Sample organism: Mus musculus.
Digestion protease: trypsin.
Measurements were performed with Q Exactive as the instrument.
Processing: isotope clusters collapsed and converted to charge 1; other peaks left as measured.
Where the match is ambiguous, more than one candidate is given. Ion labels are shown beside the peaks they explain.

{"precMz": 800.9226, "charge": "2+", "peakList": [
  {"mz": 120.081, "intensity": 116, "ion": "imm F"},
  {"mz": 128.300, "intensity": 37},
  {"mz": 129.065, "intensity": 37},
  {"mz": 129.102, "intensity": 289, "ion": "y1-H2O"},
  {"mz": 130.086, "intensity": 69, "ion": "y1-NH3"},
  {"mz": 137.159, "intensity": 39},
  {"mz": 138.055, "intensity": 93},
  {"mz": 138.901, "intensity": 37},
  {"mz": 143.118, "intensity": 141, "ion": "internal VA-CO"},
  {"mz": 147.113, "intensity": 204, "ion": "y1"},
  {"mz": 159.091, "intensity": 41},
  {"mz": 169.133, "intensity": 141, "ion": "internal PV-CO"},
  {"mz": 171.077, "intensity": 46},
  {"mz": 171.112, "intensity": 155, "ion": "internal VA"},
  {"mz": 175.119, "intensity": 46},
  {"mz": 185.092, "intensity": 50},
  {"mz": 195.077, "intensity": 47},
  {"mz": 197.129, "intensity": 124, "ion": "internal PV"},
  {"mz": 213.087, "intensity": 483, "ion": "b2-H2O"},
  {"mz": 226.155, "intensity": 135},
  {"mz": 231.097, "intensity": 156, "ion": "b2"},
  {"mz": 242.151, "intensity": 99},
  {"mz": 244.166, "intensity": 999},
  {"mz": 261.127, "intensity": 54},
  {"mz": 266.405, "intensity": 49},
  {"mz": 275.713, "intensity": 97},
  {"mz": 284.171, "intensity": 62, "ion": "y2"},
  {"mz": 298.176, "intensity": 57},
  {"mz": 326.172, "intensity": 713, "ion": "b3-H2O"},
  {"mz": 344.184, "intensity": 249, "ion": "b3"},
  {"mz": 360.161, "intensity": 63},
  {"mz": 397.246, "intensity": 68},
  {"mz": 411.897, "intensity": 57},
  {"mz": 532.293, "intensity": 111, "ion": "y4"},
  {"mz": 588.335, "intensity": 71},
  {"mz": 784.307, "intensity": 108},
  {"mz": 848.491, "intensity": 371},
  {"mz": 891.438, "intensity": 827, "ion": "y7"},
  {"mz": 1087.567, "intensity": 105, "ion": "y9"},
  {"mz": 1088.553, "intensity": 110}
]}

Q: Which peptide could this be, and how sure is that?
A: ETIVAPVPFDFTHK, 99%